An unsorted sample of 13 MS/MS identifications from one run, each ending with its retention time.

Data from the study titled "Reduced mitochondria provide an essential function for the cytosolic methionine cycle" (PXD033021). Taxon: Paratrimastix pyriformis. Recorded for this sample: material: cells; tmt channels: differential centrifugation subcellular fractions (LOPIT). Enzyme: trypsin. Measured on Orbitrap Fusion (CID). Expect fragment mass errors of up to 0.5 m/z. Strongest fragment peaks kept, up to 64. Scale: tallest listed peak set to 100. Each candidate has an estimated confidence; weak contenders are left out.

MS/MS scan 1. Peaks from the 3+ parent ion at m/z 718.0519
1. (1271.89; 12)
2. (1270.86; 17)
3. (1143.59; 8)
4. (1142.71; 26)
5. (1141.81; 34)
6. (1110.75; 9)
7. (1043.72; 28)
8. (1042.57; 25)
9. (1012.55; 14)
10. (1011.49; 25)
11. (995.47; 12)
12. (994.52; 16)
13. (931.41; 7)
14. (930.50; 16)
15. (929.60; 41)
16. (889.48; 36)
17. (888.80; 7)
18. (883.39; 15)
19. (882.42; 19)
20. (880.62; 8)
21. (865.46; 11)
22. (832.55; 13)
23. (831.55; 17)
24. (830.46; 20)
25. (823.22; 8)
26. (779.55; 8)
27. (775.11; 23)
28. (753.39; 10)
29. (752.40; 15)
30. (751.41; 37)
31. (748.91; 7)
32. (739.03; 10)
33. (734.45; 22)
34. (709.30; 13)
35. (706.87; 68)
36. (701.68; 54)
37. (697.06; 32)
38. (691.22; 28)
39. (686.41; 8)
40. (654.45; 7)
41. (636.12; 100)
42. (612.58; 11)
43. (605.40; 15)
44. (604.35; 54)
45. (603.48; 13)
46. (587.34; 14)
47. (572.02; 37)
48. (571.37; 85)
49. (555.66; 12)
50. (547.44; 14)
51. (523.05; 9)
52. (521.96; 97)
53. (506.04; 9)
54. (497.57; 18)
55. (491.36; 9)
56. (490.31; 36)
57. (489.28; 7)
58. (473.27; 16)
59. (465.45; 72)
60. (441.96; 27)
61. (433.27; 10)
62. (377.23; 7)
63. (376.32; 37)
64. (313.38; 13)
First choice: (+229.16)-EITEQVLVEMM(+15.99)NNK(+229.16)
Match confidence: 98%
Identified fragments:
- 636.12: b9++
- 521.96: b7++
- 571.37: b8++
- 465.45: b6++
- 701.68: b10++
- 604.35: y3+
- 929.60: b6+
- 751.41: y4+
- 376.32: y1+
- 490.31: y2+
- 1141.81: b8+
- 441.96: y5++
- 1142.71: b8+ isotope
- 1042.57: b7+
- 1011.49: y6+
- 775.11: b11++
- 830.46: b5+
- 882.42: y5+
- 1270.86: b9+
- 473.27: y2-NH3+
- 930.50: b6+ isotope
- 605.40: y3+ isotope
- 752.40: y4+ isotope
- 1012.55: y6+ isotope
- 587.34: y3-NH3+
- 603.48: y8-H2O++
- 555.66: y7++
- 1271.89: b9+ isotope
- 612.58: y8++
- 865.46: y5-NH3+
- 491.36: y2+ isotope
- 377.23: y1+ isotope
Retention time: 122.3 min

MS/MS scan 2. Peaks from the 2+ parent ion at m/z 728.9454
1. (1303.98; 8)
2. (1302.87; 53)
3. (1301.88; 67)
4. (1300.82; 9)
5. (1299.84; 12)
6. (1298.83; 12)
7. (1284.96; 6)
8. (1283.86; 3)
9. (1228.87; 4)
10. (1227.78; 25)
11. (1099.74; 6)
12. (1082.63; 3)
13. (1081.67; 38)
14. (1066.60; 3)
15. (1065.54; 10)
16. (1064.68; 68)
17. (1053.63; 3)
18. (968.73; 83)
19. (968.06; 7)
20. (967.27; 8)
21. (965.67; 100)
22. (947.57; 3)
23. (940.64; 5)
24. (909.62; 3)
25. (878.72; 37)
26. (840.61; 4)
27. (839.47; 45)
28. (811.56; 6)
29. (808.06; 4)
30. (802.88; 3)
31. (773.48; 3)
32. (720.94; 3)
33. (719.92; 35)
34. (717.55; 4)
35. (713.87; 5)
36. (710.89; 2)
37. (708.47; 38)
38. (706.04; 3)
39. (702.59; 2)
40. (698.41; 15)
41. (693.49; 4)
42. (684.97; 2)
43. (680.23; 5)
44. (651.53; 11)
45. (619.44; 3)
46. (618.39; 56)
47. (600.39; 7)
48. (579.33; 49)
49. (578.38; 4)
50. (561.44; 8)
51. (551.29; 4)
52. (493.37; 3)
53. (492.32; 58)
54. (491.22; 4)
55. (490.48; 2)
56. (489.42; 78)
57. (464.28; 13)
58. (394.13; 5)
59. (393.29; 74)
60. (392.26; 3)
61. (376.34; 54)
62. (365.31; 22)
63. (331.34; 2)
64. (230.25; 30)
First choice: (+229.16)-YVSFIEIK(+229.16)
Match confidence: 99%
Identified fragments:
- 965.67: y6+
- 489.42: y2+
- 393.29: b1+
- 1064.68: y7+
- 492.32: b2+
- 618.39: y3+
- 376.34: y1+
- 579.33: b3+
- 839.47: b5+
- 1081.67: b7+
- 708.47: b4-H2O+
- 878.72: y5+
- 719.92: parent-H2O++
- 365.31: a1+
- 698.41: a4+
- 464.28: a2+
- 1065.54: y7+ isotope
- 561.44: b3-H2O+
- 600.39: y3-H2O+
- 811.56: a5+
- 940.64: a6+
- 394.13: b1+ isotope
- 840.61: b5+ isotope
- 551.29: a3+
- 1082.63: b7+ isotope
- 493.37: b2+ isotope
- 619.44: y3+ isotope
- 1053.63: a7+
- 947.57: y6-H2O+
- 490.48: y2+ isotope
Retention time: 122.9 min

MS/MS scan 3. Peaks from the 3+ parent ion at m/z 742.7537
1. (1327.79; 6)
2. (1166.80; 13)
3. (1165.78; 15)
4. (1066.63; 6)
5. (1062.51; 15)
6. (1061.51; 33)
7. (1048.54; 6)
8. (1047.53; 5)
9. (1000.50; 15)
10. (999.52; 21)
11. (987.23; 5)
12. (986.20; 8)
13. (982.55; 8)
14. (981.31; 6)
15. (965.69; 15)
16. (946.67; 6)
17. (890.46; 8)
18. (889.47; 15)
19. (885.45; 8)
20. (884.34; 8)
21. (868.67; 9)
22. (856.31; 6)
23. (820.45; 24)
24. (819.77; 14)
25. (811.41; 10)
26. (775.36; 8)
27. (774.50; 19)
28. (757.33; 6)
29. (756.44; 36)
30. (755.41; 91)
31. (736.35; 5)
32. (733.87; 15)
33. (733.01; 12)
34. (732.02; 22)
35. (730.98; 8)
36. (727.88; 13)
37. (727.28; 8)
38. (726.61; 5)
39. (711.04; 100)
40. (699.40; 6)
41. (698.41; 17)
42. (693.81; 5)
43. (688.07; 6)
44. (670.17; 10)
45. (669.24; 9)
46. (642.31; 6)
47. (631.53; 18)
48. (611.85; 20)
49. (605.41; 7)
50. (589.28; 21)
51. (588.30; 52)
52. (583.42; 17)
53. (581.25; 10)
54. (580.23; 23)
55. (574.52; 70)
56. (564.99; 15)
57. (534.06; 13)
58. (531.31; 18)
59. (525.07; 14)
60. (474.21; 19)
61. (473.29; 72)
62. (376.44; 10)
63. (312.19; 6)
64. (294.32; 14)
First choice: (+229.16)-TPLTIPLTVDGDWDPK(+229.16)
Match confidence: 99%
Identified fragments:
- 755.41: b5+
- 473.29: y2+
- 574.52: b9-H2O++
- 588.30: y3+
- 756.44: b5+ isotope
- 1061.51: y7+
- 589.28: y3+ isotope
- 774.50: y4+
- 474.21: y2+ isotope
- 631.53: y9++
- 531.31: y7++
- 583.42: b9++
- 1062.51: y7+ isotope
- 1165.78: b9+
- 965.69: b7+
- 889.47: y5+
- 525.07: b8-H2O++
- 534.06: b8++
- 1166.80: b9+ isotope
- 868.67: b14-H2O++
- 775.36: y4+ isotope
- 890.46: y5+ isotope
- 1066.63: b8+
- 688.07: y10++
- 642.31: b4+
- 736.35: y11++
Retention time: 147.8 min

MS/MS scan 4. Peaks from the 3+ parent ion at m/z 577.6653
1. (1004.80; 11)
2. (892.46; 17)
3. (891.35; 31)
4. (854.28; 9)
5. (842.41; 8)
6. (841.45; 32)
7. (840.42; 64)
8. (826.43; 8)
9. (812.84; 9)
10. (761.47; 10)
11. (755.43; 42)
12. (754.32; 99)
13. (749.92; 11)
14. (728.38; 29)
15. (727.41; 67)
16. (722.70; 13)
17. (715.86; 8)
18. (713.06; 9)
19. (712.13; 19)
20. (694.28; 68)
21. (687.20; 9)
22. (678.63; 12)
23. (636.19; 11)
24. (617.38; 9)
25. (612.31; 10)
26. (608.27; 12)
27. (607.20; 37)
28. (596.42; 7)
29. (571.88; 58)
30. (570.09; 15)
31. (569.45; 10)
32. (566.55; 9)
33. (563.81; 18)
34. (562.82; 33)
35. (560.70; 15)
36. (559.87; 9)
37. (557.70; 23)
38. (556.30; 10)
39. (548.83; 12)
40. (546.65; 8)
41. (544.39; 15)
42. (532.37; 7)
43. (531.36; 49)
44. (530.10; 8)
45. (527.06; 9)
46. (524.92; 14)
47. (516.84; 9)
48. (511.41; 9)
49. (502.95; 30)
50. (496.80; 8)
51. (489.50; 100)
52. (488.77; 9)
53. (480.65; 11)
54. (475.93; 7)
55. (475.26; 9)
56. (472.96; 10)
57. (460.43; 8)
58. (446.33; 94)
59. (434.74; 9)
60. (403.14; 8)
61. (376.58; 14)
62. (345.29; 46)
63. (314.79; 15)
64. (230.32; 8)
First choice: (+229.16)-TSIPVLHFFDGLR
Match confidence: 99%
Identified fragments:
- 489.50: b7++
- 754.32: y6+
- 446.33: y7++
- 694.28: b10++
- 727.41: b5+
- 840.42: b6+
- 571.88: parent-H2O+++
- 531.36: b3+
- 345.29: y3+
- 755.43: y6+ isotope
- 607.20: y5+
- 562.82: b8++
- 841.45: b6+ isotope
- 891.35: y7+
- 502.95: y8++
- 728.38: b5+ isotope
- 892.46: y7+ isotope
- 722.70: b11++
- 608.27: y5+ isotope
- 636.19: b9++
- 532.37: b3+ isotope
Retention time: 136.1 min

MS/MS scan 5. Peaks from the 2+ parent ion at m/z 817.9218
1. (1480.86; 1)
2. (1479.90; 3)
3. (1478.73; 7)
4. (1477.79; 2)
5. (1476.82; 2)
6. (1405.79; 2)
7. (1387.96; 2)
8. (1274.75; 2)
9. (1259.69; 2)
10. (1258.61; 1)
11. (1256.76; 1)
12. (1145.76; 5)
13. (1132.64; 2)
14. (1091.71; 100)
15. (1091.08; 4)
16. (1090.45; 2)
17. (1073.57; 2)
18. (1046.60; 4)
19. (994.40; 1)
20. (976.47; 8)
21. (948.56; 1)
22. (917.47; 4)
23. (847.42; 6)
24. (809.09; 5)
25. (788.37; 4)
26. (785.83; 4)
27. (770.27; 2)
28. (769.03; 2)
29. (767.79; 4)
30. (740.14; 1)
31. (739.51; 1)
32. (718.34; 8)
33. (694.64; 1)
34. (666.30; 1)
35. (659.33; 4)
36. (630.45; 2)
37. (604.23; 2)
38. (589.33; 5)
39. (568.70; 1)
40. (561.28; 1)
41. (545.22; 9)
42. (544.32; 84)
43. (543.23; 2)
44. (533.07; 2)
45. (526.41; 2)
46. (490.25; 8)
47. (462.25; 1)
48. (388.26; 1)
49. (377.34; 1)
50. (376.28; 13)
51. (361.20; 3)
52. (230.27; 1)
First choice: (+229.16)-MEVEEEDPAK(+229.16)
Match confidence: 99%
Identified fragments:
- 1091.71: b7+
- 544.32: y3+
- 376.28: y1+
- 545.22: y3+ isotope
- 718.34: b4+
- 976.47: b6+
- 490.25: b2+
- 847.42: b5+
- 809.09: parent-H2O++
- 1145.76: y8+
- 589.33: b3+
- 659.33: y4+
- 1046.60: y7+
- 917.47: y6+
- 788.37: y5+
- 361.20: b1+
- 526.41: y3-H2O+
- 1274.75: y9+
- 1073.57: b7-H2O+
- 1259.69: b9+
- 561.28: a3+
- 377.34: y1+ isotope
- 462.25: a2+
Retention time: 76.0 min

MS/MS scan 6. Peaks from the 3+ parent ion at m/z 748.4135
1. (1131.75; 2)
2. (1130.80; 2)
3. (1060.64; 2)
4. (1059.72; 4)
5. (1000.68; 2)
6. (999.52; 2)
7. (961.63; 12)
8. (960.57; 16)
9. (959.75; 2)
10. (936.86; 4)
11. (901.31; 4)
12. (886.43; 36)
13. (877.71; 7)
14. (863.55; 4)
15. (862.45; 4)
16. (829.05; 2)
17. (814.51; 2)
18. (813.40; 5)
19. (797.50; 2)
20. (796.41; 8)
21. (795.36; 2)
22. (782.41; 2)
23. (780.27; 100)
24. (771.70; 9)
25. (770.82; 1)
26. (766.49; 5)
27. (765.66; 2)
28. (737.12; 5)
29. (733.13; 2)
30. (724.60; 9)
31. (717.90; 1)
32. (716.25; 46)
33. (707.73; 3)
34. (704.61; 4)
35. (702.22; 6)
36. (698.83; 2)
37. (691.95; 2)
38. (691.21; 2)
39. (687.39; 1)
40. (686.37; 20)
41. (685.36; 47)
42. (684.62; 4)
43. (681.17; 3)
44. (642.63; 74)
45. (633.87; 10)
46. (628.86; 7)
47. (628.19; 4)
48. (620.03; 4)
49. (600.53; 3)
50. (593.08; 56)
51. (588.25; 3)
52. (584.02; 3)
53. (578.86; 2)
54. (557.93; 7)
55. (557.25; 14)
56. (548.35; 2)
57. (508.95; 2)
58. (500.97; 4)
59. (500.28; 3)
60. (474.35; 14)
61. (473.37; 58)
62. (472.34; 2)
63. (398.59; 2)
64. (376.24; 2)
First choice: (+229.16)-TGLVFDHNAVFQPDPK(+229.16)
Match confidence: 99%
Identified fragments:
- 780.27: b12++
- 642.63: b10++
- 473.37: y2+
- 593.08: b9++
- 685.36: y4+
- 716.25: b11++
- 886.43: b14++
- 686.37: y4+ isotope
- 960.57: y6+
- 474.35: y2+ isotope
- 961.63: y6+ isotope
- 771.70: b12-NH3++
- 796.41: y5-NH3+
- 813.40: y5+
- 862.45: b6+
- 1059.72: y7+
- 500.28: b7++
- 588.25: y3+
- 814.51: y5+ isotope
- 999.52: b7+
- 1060.64: y7+ isotope
- 797.50: y5-NH3+ isotope
Retention time: 105.5 min

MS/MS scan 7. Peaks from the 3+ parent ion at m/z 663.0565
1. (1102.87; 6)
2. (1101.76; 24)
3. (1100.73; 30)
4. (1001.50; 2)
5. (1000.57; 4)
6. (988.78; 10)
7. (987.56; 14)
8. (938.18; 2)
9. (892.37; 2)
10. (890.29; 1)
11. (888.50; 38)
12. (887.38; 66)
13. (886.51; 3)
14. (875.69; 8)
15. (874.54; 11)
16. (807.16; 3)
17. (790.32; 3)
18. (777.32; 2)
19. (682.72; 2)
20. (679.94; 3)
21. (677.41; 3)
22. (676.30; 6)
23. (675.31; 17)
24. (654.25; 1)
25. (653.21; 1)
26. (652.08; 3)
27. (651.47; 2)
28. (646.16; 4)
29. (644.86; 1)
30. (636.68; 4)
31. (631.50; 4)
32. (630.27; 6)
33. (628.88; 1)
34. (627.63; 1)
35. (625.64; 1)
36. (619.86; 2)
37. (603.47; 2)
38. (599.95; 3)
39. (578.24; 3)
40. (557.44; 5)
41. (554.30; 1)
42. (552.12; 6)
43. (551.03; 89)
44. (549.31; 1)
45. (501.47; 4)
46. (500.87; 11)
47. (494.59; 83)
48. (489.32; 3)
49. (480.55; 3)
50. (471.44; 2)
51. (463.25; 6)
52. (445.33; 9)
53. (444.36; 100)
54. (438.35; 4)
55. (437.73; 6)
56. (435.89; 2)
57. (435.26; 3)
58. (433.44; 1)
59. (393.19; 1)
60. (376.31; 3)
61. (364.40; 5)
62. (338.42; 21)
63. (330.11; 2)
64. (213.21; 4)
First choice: (+229.16)-SLSLPFILPDPDSK(+229.16)
Match confidence: 99%
Identified fragments:
- 444.36: y6++
- 551.03: b8++
- 494.59: b7++
- 887.38: y6+
- 888.50: y6+ isotope
- 1100.73: b8+
- 1101.76: b8+ isotope
- 338.42: y4++
- 675.31: y4+
- 987.56: b7+
- 500.87: y7++
- 874.54: b6+
- 630.27: b4+
- 463.25: y2+
- 676.30: y4+ isotope
- 557.44: y8++
- 1000.57: y7+
- 489.32: a3+
- 376.31: y1+
- 578.24: y3+
- 790.32: y5+
- 1001.50: y7+ isotope
Retention time: 154.5 min

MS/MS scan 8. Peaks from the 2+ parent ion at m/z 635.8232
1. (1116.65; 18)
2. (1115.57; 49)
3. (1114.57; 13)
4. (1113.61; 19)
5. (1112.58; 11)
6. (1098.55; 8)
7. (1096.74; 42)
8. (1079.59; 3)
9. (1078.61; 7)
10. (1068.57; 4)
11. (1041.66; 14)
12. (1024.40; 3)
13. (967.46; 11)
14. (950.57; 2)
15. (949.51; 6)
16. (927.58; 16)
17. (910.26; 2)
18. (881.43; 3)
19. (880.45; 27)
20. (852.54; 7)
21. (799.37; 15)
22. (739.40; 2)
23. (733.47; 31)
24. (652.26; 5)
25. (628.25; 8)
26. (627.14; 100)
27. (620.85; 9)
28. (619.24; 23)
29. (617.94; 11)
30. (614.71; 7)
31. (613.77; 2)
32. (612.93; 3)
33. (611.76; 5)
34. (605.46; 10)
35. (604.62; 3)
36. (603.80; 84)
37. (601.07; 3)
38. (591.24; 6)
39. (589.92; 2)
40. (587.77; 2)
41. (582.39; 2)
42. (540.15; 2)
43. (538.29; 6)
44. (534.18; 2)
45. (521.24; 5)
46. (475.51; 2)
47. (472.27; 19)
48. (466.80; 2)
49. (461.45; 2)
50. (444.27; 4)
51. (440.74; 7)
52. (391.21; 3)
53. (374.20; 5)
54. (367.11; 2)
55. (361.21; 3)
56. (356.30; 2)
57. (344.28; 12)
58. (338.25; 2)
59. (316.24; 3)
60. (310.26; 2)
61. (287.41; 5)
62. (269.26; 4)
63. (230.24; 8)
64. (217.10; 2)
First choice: (+229.16)-NQFNFSER
Match confidence: 99%
Identified fragments:
- 627.14: parent-H2O++
- 1096.74: b7+
- 733.47: b4+
- 880.45: b5+
- 619.24: b3+
- 472.27: b2+
- 927.58: y7+
- 799.37: y6+
- 344.28: b1+
- 967.46: b6+
- 1078.61: b7-H2O+
- 852.54: a5+
- 538.29: y4+
- 949.51: b6-H2O+
- 591.24: a3+
- 652.26: y5+
- 521.24: y4-NH3+
- 374.20: y3-NH3+
- 444.27: a2+
- 1068.57: a7+
- 391.21: y3+
- 881.43: b5+ isotope
- 316.24: a1+
Retention time: 68.0 min

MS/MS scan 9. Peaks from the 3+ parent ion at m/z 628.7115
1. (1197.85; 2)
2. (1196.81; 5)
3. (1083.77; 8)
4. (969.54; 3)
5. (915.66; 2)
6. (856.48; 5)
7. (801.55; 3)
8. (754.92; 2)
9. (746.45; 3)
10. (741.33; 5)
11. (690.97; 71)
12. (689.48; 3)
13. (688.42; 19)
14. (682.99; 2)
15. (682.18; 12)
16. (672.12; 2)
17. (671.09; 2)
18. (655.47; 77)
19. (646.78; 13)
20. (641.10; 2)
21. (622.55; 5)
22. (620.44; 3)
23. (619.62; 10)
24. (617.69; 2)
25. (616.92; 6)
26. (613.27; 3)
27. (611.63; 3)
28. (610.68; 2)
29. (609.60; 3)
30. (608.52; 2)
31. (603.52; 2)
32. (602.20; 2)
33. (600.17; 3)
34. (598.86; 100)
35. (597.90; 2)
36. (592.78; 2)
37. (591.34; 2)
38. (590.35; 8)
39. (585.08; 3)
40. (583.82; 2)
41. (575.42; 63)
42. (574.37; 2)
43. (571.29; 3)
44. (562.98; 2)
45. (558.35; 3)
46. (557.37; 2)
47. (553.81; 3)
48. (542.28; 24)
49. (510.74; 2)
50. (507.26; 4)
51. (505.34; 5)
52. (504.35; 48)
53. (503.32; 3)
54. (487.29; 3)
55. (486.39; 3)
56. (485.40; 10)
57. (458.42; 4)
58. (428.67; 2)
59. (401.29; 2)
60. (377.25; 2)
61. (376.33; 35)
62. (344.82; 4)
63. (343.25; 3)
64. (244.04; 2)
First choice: (+229.16)-LDPSVDLNLLAQK(+229.16)
Match confidence: 99%
Identified fragments:
- 598.86: b9++
- 655.47: b10++
- 690.97: b11++
- 575.42: y3+
- 504.35: y2+
- 376.33: y1+
- 542.28: b8++
- 688.42: y4+
- 682.18: b11-H2O++
- 485.40: b7++
- 1083.77: b8+
- 1196.81: b9+
- 505.34: y2+ isotope
- 856.48: b6+
- 741.33: b5+
- 344.82: y4++
- 558.35: y3-NH3+
- 689.48: y4+ isotope
- 801.55: y5+
- 343.25: b1+
- 969.54: b7+
- 1197.85: b9+ isotope
- 557.37: y3-H2O+
- 915.66: y6+
- 377.25: y1+ isotope
Retention time: 140.2 min

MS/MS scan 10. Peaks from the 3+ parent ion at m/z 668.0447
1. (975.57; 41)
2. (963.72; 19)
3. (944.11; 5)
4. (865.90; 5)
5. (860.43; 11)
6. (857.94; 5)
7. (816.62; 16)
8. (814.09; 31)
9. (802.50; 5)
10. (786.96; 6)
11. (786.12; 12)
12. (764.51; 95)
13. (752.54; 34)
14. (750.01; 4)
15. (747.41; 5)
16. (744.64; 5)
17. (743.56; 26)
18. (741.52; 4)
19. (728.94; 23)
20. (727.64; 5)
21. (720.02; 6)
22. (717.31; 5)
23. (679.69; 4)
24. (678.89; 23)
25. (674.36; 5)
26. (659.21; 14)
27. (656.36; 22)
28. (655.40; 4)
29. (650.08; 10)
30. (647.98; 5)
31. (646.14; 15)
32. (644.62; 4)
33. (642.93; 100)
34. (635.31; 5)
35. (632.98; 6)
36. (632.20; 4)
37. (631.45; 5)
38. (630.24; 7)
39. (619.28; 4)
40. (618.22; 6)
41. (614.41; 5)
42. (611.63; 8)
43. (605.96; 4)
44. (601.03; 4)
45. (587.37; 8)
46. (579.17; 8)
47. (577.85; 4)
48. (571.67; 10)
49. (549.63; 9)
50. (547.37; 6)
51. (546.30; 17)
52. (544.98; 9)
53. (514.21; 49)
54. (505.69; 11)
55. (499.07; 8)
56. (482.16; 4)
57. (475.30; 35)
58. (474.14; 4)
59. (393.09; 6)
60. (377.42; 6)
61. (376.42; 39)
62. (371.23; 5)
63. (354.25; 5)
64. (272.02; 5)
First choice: (+229.16)-FPLC(+57.02)IDPQQQAVK(+229.16)
Match confidence: 99%
Identified fragments:
- 764.51: b11++
- 514.21: y7++
- 975.57: b6+
- 376.42: y1+
- 475.30: y2+
- 814.09: b12++
- 728.94: b10++
- 546.30: y3+
- 860.43: b5+
- 571.67: y8++
- 587.37: b3+
- 377.42: y1+ isotope
- 547.37: y3+ isotope
- 674.36: y4+
- 802.50: y5+
- 747.41: b4+
Retention time: 121.9 min

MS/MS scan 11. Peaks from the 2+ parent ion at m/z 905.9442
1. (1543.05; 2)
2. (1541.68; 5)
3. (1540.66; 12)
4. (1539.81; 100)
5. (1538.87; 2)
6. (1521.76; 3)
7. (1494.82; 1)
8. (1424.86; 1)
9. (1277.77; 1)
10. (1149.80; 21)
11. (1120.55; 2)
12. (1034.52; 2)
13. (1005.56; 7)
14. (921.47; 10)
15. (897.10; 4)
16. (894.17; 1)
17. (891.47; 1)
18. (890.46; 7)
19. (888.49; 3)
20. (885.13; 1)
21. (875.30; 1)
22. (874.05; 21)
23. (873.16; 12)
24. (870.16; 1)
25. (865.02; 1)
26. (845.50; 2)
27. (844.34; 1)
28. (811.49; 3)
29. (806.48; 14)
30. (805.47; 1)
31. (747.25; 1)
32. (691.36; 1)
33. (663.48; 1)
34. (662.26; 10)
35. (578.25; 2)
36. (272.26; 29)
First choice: (+229.16)-SGGFIDDIDQFDPR
Match confidence: 99%
Identified fragments:
- 1539.81: b12+
- 272.26: y2+
- 1149.80: b9+
- 806.48: b6+
- 1540.66: b12+ isotope
- 921.47: b7+
- 662.26: y5+
- 1005.56: y8+
- 890.46: y7+
- 897.10: parent-H2O++
- 1521.76: b12-H2O+
- 891.47: y7+ isotope
- 1277.77: b10+
Retention time: 125.5 min

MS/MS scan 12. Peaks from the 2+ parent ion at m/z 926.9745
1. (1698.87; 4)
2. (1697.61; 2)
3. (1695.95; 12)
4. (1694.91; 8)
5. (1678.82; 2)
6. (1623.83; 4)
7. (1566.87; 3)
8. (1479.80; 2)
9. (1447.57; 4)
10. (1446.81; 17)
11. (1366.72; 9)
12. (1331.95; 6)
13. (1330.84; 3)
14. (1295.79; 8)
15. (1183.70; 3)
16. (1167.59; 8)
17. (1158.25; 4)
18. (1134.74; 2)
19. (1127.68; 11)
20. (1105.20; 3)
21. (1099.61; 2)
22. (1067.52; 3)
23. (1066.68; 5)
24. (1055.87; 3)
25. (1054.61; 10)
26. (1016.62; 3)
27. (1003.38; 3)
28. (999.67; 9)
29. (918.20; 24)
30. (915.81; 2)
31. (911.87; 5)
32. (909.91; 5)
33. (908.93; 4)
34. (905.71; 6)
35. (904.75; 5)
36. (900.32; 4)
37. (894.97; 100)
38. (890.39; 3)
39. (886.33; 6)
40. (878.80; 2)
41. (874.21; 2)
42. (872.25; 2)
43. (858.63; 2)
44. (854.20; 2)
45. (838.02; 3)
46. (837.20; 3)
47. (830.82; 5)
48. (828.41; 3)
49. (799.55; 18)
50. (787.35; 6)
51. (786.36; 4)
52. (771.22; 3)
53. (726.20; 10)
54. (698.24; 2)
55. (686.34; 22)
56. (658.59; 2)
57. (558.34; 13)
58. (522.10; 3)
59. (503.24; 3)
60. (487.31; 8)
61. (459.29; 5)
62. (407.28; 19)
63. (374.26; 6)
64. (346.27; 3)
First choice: (+229.16)-GSLAQLEAQGFDMTR
Match confidence: 99%
Identified fragments:
- 918.20: parent-H2O++
- 686.34: b5+
- 407.28: y3+
- 799.55: b6+
- 1446.81: b12+
- 558.34: b4+
- 1127.68: b9+
- 726.20: y6+
- 1054.61: y9+
- 999.67: b8+
- 1366.72: y12+
- 1167.59: y10+
- 487.31: b3+
- 1295.79: y11+
- 374.26: b2+
- 459.29: a3+
- 346.27: a2+
- 1566.87: y14+
- 658.59: a5+
- 1678.82: b14+
- 1479.80: y13+
Retention time: 117.5 min

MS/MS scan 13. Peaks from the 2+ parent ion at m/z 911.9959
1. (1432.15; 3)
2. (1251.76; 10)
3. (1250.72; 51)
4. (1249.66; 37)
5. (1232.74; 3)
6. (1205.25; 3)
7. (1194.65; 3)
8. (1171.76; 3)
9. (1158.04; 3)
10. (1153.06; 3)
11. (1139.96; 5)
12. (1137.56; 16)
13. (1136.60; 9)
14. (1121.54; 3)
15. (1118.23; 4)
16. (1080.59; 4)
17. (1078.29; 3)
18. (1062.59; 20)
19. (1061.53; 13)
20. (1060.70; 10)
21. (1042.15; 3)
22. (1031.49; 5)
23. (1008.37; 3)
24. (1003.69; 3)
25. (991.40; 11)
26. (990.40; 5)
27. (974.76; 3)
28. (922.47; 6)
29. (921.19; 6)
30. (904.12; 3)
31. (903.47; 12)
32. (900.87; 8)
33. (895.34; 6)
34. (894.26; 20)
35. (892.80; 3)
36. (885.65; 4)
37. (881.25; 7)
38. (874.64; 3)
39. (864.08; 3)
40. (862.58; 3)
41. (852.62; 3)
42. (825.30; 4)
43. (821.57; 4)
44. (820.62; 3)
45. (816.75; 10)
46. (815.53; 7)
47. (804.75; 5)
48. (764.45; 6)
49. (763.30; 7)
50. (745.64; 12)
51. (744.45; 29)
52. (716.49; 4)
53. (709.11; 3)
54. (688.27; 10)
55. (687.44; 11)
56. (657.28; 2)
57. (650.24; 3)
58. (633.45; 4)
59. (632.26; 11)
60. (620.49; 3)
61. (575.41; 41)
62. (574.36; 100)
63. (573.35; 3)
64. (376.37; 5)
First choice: (+42.01)-MDITFLGTSAGLPTK(+229.16)
Match confidence: 99%
Identified fragments:
- 574.36: y3+
- 575.41: y3+ isotope
- 1249.66: b12+
- 744.45: y5+
- 1061.53: b10-H2O+
- 745.64: y5+ isotope
- 687.44: y4+
- 991.40: b9-NH3+
- 632.26: b5-H2O+
- 1060.70: y9+
- 816.75: y14-H2O++
- 1136.60: b11+
- 815.53: y6+
- 763.30: b6+
- 990.40: b9-H2O+
- 376.37: y1+
- 633.45: b5-H2O+ isotope
- 650.24: b5+
- 1008.37: b9+
- 1003.69: y8+
Retention time: 167.6 min